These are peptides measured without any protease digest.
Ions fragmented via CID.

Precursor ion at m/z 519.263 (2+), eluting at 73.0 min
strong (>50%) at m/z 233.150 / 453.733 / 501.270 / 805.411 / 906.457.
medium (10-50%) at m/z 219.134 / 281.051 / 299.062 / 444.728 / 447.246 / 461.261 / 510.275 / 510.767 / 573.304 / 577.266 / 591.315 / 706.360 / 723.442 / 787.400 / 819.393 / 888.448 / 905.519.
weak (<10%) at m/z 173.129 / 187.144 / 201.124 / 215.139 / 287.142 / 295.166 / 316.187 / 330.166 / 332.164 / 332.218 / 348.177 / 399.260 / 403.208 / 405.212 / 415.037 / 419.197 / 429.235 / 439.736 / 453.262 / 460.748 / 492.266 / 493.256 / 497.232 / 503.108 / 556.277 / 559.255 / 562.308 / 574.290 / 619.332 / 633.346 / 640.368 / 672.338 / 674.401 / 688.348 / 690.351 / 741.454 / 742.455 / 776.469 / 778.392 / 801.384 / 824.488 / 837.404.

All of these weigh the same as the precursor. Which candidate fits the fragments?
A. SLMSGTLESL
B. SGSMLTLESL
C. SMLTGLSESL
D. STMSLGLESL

The answer is A, SLMSGTLESL.

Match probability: 99%
Annotated peaks:
219.134 y2+ +SL
348.177 y3+ +E
461.261 y4+ +L
562.308 y5+ +T
619.332 y6+ +G
706.360 y7+ +S
837.404 y8+ +M
201.124 b2+ +SL
332.164 b3+ +M
419.197 b4+ +S
577.266 b6+ +GT
690.351 b7+ +L
819.393 b8+ +E
330.166 y3-H2O+
688.348 y7-H2O+
559.255 b6-H2O+
672.338 b7-H2O+
801.384 b8-H2O+
173.129 a2+
Looks chimeric with: QLYSVDVTL, 2+, precursor 519.28. Ions: y2+ 233.150, y3+ 332.218, b3+ 405.212, y4+ 447.246, b5+ 591.315, y6+ 633.346, b7+ 805.411, b8+ 906.457